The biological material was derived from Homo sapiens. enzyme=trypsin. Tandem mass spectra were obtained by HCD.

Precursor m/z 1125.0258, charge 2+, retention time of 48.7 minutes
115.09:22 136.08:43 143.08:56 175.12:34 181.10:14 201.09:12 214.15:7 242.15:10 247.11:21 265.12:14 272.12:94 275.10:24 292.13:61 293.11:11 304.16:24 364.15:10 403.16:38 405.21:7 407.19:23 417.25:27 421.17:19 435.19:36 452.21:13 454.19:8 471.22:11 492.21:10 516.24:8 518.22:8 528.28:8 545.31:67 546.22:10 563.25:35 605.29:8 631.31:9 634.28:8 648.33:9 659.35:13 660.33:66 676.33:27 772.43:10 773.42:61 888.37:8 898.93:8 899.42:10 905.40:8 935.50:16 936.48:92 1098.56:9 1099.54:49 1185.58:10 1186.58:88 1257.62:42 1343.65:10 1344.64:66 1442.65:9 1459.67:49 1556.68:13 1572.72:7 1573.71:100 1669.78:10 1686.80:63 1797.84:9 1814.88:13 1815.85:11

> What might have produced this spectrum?
AAEYQLNDSASYYLN(deam)QLER (prob. 0.95)

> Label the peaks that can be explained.
115.09 = a2, 136.08 = immonium Y, 143.08 = b2, 175.12 = y1, 201.09 = internal AE, 214.15 = internal QL-CO, 242.15 = internal QL, 265.12 = internal EY-CO, 272.12 = b3, 275.10 = internal EY-H2O, 292.13 = internal YQ, 293.11 = internal EY, 304.16 = y2, 364.15 = internal AEY, 403.16 = internal EYQ-H2O, 405.21 = internal YQL, 407.19 = a4, 417.25 = y3, 421.17 = internal EYQ, 435.19 = b4, 471.22 = internal QLND, 492.21 = internal AEYQ, 528.28 = y4-NH3, 545.31 = y4, 546.22 = b5-NH3, 563.25 = b5, 660.33 = y5, 676.33 = b6, 773.42 = y6, 888.37 = b8-NH3, 898.93 = y15-H2O(2+), 899.42 = y15-NH3(2+), 905.40 = b8, 936.48 = y7, 1099.54 = y8, 1186.58 = y9, 1257.62 = y10, 1344.64 = y11, 1442.65 = y12-NH3, 1459.67 = y12, 1556.68 = y13-NH3, 1573.71 = y13, 1669.78 = y14-NH3, 1686.80 = y14, 1797.84 = y15-NH3